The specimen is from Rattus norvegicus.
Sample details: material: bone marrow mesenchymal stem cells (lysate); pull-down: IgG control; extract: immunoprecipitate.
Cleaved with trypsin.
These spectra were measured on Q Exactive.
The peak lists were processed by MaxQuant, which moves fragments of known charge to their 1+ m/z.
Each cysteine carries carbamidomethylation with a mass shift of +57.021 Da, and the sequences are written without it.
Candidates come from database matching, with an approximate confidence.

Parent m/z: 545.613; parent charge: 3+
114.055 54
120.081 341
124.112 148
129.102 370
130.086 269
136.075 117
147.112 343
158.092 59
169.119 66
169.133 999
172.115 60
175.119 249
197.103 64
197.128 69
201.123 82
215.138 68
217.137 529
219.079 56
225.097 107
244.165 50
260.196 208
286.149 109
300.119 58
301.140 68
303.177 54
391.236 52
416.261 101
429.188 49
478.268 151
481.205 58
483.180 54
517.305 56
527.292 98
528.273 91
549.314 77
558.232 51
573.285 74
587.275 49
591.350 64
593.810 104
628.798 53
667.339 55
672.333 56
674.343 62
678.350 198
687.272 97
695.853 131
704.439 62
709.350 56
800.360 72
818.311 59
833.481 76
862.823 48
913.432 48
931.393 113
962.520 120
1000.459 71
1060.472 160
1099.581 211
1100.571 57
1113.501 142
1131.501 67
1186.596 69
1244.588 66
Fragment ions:
- 147.112: y1 +K
- 260.196: y2 +L
- 391.236: y3 +M
- 478.268: y4 +S
- 591.350: y5 +L
- 704.439: y6 +I
- 833.481: y7 +E
- 962.520: y8 +E
- 1099.581: y9 +H
- 1186.596: y10 +S
- 593.810: y10^2+
- 667.339: y11^2+ +F
- 695.853: y12^2+ +G
- 931.393: b8
- 1244.588: b11 +ILS
- 129.102: y1-H2O
- 130.086: y1-NH3
- 217.137: a2
- 429.188: int(GFSH)
- 483.180: int(SHEE)
- 120.081: Imm-F
Proposed peptides:
* IMGFSHEEILSMLK: 99%
Modified residues: none; Intensity explained: 44%; Bond coverage: 12 of 13; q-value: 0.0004; Neutral mass: 1633.817 Da; Specificity: one end was not made by the enzyme; Residues the ladder does not order: I1-M2